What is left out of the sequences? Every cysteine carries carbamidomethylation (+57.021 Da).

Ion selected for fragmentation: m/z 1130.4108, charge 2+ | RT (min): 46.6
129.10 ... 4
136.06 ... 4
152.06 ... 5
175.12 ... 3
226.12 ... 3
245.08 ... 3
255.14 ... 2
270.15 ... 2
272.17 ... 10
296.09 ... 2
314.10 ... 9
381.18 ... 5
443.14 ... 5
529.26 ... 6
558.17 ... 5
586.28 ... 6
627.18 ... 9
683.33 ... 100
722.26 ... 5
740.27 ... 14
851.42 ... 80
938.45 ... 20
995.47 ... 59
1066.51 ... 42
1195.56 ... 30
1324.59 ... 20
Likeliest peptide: S[Phospho]EDEDS[Phospho]LEEAGSPAPGPCPR
Assignment confidence: secure
Mods: phosphorylation on S1 and phosphorylation on S6
Mass error: -0.2 ppm
Matched intensity: 89%
Protein: Kelch domain-containing protein 4 (KLHDC4, Q8TBB5)
Location: 413-432
Measured neutral mass: 2258.807 Da
Order not fixed by the main ion series: S1-L7, P13-A14, P17-C18
Peak assignments:
  175.12 y1
  272.17 y2
  529.26 y4
  586.28 y5
  683.33 y6
  851.42 y8
  938.45 y9
  995.47 y10
  1066.51 y11
  1195.56 y12
  1324.59 y13
  255.14 y2-17
  314.10 b3-98
  443.14 b4-98
  558.17 b5-98
  226.12 int APG
  245.08 int ED

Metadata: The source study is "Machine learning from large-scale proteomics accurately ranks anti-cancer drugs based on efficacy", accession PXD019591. The origin of the sample is Homo sapiens. Experimental condition: material: cancer cell line. For digestion, trypsin was used. Which instrument? Q Exactive Plus.